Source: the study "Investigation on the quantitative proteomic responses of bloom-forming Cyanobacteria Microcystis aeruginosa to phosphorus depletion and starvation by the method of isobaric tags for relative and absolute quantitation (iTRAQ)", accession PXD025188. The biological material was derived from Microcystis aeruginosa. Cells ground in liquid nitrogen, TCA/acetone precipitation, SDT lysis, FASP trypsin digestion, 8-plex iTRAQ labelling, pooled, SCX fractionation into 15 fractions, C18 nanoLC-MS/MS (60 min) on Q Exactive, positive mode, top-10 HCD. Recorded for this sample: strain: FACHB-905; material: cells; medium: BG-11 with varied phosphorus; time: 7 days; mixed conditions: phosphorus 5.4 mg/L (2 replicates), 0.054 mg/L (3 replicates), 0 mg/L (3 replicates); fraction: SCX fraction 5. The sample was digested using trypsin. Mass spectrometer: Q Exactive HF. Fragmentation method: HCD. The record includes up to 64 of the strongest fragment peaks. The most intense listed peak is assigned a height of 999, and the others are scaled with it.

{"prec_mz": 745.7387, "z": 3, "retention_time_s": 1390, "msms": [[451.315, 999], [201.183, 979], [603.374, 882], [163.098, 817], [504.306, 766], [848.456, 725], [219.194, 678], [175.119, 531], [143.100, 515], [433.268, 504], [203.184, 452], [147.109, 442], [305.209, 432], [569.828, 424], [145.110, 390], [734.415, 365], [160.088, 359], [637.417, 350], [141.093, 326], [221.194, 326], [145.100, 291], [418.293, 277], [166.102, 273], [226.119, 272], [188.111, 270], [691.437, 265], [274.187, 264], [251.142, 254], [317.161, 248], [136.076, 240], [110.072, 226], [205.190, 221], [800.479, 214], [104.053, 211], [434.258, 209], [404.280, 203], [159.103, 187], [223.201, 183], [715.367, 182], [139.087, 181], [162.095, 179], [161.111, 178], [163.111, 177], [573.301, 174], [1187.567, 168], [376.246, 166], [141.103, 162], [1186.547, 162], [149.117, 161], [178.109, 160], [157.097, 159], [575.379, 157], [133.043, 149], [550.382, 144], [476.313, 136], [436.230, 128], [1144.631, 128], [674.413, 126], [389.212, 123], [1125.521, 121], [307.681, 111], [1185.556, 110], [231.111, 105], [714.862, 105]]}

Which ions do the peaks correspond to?
ion	m/z
y1 +K(itraq8)	451.315
y2 +V	550.382
y3 +S	637.417
y4 +Y	800.479
b1 +(itraq8)-Q	433.268
b2 +A	504.306
b3 +V	603.374
b4 +M	734.415
b5 +N	848.456
y7-H2O	1144.631
a2	476.313
a3	575.379
imm M	104.053
imm Y	136.076
tag ion	305.209

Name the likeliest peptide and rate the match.
(itraq8)-QAVMNPQNTFYSVK(itraq8)
ID confidence: firm, 99%

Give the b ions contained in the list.
b1, b2, b3, b4 and b5.

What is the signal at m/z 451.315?
Ion: y1. m/z: 451.315. Corresponds to the last residue (K), charge 1+.

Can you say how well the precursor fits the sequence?
Referenced to the computed m/z of 745.7399, the error is -1.6 ppm.

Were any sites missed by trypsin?
No site was missed.